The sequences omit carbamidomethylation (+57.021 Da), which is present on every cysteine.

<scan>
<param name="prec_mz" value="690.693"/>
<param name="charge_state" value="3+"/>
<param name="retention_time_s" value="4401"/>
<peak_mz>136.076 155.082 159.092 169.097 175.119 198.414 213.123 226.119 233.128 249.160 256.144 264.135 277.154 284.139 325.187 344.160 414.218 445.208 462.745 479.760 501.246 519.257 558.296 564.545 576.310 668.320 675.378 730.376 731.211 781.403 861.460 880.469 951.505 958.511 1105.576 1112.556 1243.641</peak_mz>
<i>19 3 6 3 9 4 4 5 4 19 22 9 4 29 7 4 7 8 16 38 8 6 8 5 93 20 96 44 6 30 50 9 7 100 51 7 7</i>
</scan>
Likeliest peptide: LPYTTPGPPSTPWVSNVTR
Probability: 90%
Calculated mass: 2069.0582 Da
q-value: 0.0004
From protein: Titin (Ttn, A2ASS6)
Position in protein: 28454-28472
Protein's organism: Mus musculus
Precursor neutral mass: 2069.057 Da
Residues the ladder does not order: L1-G7, P9-T11, V14-T18
Peak annotations: imm Y (136.076) | int(PG) (155.082) | imm W (159.092) | y1 (175.119) | int(PW-CO) (256.144) | int(PW) (284.139) | y8^2 (479.760) | b5-H2O (558.296) | y6 (675.378) | b7 (730.376) | y7 (861.460) | y8 (958.511) | b11 (1112.556) | y11 (1243.641)

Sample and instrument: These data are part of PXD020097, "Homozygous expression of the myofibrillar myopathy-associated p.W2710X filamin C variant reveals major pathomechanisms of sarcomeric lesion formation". The sample was prepared from Mus musculus. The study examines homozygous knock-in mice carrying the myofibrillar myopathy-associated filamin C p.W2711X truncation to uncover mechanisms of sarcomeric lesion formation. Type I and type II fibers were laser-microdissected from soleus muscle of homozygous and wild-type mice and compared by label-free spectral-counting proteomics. Experimental condition: material: soleus muscle fiber sarcoplasm, laser-microdissected; extract: tryptic digest. Digestion: trypsin. Spectra from Q Exactive.